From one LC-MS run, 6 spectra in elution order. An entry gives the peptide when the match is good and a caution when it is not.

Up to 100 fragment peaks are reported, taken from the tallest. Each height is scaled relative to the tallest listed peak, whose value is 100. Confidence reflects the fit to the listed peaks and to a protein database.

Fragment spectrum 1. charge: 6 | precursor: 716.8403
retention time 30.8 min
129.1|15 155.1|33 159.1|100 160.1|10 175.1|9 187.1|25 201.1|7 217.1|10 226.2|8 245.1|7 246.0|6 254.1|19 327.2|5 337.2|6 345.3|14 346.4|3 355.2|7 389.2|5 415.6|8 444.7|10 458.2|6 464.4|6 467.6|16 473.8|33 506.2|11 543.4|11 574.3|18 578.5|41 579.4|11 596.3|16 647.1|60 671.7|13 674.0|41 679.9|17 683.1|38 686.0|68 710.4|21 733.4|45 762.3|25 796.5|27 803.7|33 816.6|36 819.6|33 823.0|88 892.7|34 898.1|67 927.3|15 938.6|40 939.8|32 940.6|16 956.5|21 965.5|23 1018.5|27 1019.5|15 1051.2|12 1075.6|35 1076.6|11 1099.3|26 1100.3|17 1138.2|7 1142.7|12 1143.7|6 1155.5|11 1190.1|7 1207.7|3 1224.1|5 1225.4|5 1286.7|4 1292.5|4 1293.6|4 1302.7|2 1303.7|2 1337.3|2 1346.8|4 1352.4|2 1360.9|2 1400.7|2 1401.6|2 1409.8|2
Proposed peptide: SVPGVTSTPHSKDHSSPFYSPSHN[+0.9840]GLLADHHESLDNDVAR [about even]; SVPGVTSTPHSKDHSSPFYSPSHNGLLADHHESLDNDVAR isolated at M+1 [less likely]
Annotated peaks, taking the likeliest candidate: 159.1 a2, 175.1 y1, 187.1 b2, 327.2 y3-H2O, 345.3 y3, 574.3 y5, 578.5 y10^2, 647.1 y11^2 or b13^2, 796.5 y14^2, 898.1 y24^3, 927.3 y25^3, 956.5 y26^3, 1018.5 y9, 1019.5 y9+i, 1051.2 y19^2, 1155.5 y10, 1190.1 y32^3, 1292.5 y11, 1346.8 y24^2, 1409.8 b27^2

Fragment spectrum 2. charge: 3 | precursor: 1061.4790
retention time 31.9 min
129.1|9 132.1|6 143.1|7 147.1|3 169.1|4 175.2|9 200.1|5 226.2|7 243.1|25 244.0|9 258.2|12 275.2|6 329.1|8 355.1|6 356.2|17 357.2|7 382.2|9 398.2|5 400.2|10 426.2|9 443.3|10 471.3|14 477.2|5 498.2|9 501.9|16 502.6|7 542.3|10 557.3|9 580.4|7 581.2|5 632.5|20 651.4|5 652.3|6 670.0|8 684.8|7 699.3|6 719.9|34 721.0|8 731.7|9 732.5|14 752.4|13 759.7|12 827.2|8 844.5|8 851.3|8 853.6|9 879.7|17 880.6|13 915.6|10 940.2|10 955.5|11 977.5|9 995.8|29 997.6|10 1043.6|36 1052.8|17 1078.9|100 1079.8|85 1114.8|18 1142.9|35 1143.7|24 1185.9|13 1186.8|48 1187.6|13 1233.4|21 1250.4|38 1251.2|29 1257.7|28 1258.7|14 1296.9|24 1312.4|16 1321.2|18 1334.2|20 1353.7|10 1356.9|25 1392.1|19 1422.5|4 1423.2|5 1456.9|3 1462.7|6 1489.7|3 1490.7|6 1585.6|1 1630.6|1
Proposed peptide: AAEGAAAQN[+0.9840]EYEVKASEPEAQGEVTACSDQK [about even]; AAEGAAAQNEYEVKASEPEAQGEVTACSDQK isolated at M+1 [less likely]; AAEGAAAQNEYEVKASEPEAQ[+0.9840]GEVTACSDQK [less likely]; AAEGAAAQ[+0.9840]NEYEVKASEPEAQGEVTACSDQK [less likely]
Annotated peaks, taking the likeliest candidate: 129.1 y1-H2O, 143.1 b2, 147.1 y1, 258.2 y2-NH3, 275.2 y2, 329.1 b4, 382.2 b5-H2O, 400.2 b5, 426.2 y8^2, 443.3 a6, 471.3 b6, 477.2 y4, 542.3 b7, 580.4 y5, 651.4 y6, 652.3 b8-H2O, 731.7 y14^2, 752.4 y7, 851.3 y8, 1321.2 y24^2, 1353.7 b27^2, 1356.9 y25^2, 1392.1 y26^2, 1462.7 y14

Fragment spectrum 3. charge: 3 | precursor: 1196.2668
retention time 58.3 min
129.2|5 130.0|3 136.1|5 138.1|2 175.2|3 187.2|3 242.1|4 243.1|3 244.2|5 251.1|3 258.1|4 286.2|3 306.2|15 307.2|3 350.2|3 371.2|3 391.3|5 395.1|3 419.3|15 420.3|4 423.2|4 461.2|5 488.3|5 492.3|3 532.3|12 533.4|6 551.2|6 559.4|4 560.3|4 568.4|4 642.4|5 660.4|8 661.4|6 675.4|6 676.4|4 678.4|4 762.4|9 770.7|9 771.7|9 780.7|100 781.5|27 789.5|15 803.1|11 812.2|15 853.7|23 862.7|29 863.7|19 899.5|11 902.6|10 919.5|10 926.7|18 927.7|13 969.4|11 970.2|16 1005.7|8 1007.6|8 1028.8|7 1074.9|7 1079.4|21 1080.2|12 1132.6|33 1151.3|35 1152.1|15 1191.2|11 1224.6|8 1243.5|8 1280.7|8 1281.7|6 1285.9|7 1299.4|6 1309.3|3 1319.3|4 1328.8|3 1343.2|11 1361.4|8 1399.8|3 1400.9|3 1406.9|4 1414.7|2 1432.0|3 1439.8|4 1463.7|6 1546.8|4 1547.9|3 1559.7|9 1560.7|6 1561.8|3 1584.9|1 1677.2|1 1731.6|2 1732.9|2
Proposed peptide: PAHILQEISGAYSATTTITAPPSGGQQN[+0.9840]GGEKFEK [about even]; PAHILQEISGAYSATTTITAPPSGGQQNGGEKFEK isolated at M+1 [less likely]; PAHILQEISGAYSATTTITAPPSGGQ[+0.9840]QNGGEKFEK [less likely]; PAHILQEISGAYSATTTITAPPSGGQQ[+0.9840]NGGEKFEK [less likely]
Annotated peaks, taking the likeliest candidate: 129.2 y1-H2O, 136.1 immonium Y, 258.1 y2-H2O, 306.2 b3, 419.3 b4, 420.3 b4+i, 423.2 y3, 532.3 b5, 559.4 b11^2, 642.4 b6-H2O, 660.4 b6, 770.7 b15^2, 780.7 y15^2, 789.5 b7, 812.2 b16-H2O^2, 862.7 b17-H2O^2, 902.6 b8, 919.5 b18-H2O^2 or b18-NH3^2, 1280.7 b12, 1281.7 b12+i, 1343.2 y27^2, 1399.8 y28^2, 1463.7 y14, 1732.9 y17

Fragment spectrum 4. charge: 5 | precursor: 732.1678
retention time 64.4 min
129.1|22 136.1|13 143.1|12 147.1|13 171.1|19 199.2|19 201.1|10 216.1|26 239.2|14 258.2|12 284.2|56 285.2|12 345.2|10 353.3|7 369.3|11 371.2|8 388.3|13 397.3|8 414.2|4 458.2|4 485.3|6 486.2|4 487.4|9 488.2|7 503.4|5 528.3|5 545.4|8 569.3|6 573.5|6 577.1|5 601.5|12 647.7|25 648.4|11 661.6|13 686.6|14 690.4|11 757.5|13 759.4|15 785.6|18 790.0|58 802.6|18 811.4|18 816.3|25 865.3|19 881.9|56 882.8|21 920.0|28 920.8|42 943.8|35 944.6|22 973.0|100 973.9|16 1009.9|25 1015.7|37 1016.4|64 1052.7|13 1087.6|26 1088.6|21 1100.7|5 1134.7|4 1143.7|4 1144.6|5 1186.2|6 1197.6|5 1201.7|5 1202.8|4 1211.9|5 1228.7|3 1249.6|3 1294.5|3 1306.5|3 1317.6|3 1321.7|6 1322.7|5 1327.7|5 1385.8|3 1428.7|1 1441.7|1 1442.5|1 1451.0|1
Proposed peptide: LGLLSQESADGYSHLREAPADEDIDTLKQDLQK isolated at M+1 [more likely than not]; LGLLSQ[+0.9840]ESADGYSHLREAPADEDIDTLKQDLQK [less likely]
Annotated peaks, taking the likeliest candidate: 129.1 y1-H2O, 136.1 immonium Y, 143.1 a2, 147.1 y1, 171.1 b2, 258.2 y2-NH3, 284.2 b3, 369.3 a4, 388.3 y3, 397.3 b4, 485.3 y4-H2O, 487.4 y8^2, 503.4 y4, 601.5 y10^2, 759.4 y6, 811.4 b8-NH3, 881.9 y23^3, 920.0 y24^3 or b17-H2O^2, 943.8 y25^3, 1015.7 y27^3, 1201.7 y10, 1202.8 y10+i, 1211.9 y21^2

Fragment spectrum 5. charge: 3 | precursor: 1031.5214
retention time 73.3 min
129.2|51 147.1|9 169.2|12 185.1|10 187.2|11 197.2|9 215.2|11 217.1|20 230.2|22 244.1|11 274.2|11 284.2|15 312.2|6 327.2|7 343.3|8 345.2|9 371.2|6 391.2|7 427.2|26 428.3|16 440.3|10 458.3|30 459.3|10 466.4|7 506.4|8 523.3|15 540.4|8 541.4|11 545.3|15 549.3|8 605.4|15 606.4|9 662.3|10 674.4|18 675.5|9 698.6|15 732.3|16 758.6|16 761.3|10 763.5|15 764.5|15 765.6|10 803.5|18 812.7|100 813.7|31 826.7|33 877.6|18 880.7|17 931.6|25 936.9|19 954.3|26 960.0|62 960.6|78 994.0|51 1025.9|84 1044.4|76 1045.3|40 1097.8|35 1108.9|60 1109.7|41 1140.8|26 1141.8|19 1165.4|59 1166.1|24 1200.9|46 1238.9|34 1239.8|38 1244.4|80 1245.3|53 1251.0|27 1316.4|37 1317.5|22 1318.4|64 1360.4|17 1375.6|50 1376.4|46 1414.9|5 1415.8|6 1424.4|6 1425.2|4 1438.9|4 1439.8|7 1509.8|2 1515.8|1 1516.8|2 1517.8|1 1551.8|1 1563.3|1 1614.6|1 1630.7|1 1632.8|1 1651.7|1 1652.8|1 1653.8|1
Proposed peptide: LTKDFSALESQLQDTQELLQ[+0.9840]EENRQK [about even]; LTKDFSALESQLQ[+0.9840]DTQELLQEENRQK [less likely]; LTKDFSALESQLQDTQ[+0.9840]ELLQEENRQK [less likely]
Annotated peaks, taking the likeliest candidate: 129.2 y1-H2O, 147.1 y1, 187.2 a2, 197.2 b2-H2O, 215.2 b2, 343.3 b3, 440.3 b4-H2O, 458.3 b4, 459.3 b4+i, 523.3 y8^2, 545.3 y4, 605.4 b5, 674.4 y5, 675.5 y5+i, 763.5 b7, 803.5 y6, 880.7 y14^2, 936.9 y15^2, 960.6 y24^3, 994.0 y25^3, 1025.9 p-H2O^3, 1044.4 y17^2, 1108.9 y18^2, 1165.4 y19^2, 1200.9 y20^2, 1244.4 y21^2, 1318.4 y22^2, 1375.6 y23^2, 1415.8 y11, 1439.8 y24^2, 1516.8 y12, 1517.8 y12+i

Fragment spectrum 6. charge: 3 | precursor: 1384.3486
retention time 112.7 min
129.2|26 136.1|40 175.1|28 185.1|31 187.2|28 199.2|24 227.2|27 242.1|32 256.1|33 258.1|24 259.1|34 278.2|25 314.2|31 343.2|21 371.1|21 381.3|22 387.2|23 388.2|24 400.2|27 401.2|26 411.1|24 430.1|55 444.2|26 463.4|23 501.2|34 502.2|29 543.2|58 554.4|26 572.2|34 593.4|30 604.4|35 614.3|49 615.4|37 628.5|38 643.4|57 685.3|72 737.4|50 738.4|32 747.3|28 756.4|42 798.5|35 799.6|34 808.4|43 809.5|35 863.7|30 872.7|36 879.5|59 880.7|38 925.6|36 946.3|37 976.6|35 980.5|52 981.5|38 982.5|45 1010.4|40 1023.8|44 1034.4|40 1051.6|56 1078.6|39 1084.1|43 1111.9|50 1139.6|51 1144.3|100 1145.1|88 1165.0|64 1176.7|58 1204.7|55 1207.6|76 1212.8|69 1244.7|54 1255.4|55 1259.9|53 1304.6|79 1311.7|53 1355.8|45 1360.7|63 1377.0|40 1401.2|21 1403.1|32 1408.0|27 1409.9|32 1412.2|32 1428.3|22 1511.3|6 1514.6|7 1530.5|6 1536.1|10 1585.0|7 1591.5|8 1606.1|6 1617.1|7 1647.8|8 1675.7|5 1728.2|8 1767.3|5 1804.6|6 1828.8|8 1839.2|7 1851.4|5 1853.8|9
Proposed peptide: QSTLPTQKCHLQDHYGPYPLAESERMQVLNGNGGKPR isolated at M+1 [about even]; QSTLPTQKCHLQDHYGPYPLAESERMQVLN[+0.9840]GNGGKPR [less likely]
Annotated peaks, taking the likeliest candidate: 136.1 immonium Y, 175.1 y1, 199.2 b2-NH3, 258.1 y5^2, 343.2 y7^2, 400.2 y3, 430.1 b4, 628.5 y6, 685.3 y7, 756.4 b7, 1139.6 y11

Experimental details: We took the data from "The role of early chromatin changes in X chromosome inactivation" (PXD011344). Sample origin: Mus musculus. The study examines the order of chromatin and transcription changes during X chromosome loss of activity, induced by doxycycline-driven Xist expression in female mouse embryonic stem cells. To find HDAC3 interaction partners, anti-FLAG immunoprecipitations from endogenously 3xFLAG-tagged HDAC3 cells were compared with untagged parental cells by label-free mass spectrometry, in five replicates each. Recorded for this sample: strain: TX1072 female embryonic stem cell line or derived clone; material: embryonic stem cell nuclear extract; extract: anti-FLAG immunoprecipitation, on-bead digest. The digest was prepared with trypsin. Data were collected with HCD fragmentation on Orbitrap Fusion. Low-resolution MS/MS; allow 0.5 m/z on fragment masses.